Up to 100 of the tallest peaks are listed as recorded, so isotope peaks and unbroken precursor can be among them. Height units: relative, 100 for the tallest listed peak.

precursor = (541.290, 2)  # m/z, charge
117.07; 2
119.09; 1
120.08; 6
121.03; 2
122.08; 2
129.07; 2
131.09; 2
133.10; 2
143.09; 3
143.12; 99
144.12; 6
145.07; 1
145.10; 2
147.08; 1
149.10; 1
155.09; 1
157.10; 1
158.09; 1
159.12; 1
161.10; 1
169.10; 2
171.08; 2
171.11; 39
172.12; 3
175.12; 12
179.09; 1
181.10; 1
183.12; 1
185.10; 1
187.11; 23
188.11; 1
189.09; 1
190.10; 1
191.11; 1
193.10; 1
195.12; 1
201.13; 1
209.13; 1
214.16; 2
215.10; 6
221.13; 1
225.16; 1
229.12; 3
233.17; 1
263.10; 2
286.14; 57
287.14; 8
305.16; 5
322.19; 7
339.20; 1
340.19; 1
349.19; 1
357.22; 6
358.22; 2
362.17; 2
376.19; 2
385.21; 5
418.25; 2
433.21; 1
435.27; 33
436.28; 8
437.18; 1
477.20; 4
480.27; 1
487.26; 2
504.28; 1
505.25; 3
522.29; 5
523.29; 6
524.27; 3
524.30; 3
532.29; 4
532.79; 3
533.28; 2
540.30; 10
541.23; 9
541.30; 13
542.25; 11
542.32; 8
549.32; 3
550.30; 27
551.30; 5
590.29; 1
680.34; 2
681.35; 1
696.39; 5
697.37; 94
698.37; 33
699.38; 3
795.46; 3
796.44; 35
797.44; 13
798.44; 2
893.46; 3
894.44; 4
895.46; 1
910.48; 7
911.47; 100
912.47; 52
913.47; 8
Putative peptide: GIDVFN(+0.98)LFR
Match confidence: 99%
Close rivals: n/a
Formula: C51H76N12O14; Calculated monoisotopic mass: 1080.5604 Da; Organism: Homo sapiens
What each peak is: 120.08 = immonium F, 143.12 = a2+, 144.12 = a2+ isotope, 158.09 = y1-NH3+, 171.11 = b2+, 172.12 = b2+ isotope, 175.12 = y1+, 187.11 = int DV-CO, 188.11 = int DV-CO isotope, 201.13 = int ID-CO, 215.10 = int DV, 229.12 = int ID, 263.10 = int FN(+0.98), 286.14 = b3+, 287.14 = b3+ isotope, 305.16 = y2-NH3+, 322.19 = y2+, 349.19 = y5++, 357.22 = a4+, 358.22 = a4+ isotope, 362.17 = int DVF, 376.19 = int FN(+0.98)L, 385.21 = b4+, 418.25 = y3-NH3+, 435.27 = y3+, 436.28 = y3+ isotope, 477.20 = int DVFN(+0.98), 532.29 = precursor-H2O++, 550.30 = y4+, 551.30 = y4+ isotope, 680.34 = y5-NH3+, 681.35 = y5-NH3+ isotope, 697.37 = y5+, 698.37 = y5+ isotope, 699.38 = y5+ 2nd isotope, 796.44 = y6+, 797.44 = y6+ isotope, 798.44 = y6+ 2nd isotope, 893.46 = y7-H2O+, 894.44 = y7-NH3+, 911.47 = y7+, 912.47 = y7+ isotope, 913.47 = y7+ 2nd isotope

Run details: Origin (species): Homo sapiens. Digestion of the proteins employed trypsin. Fragmentation by HCD.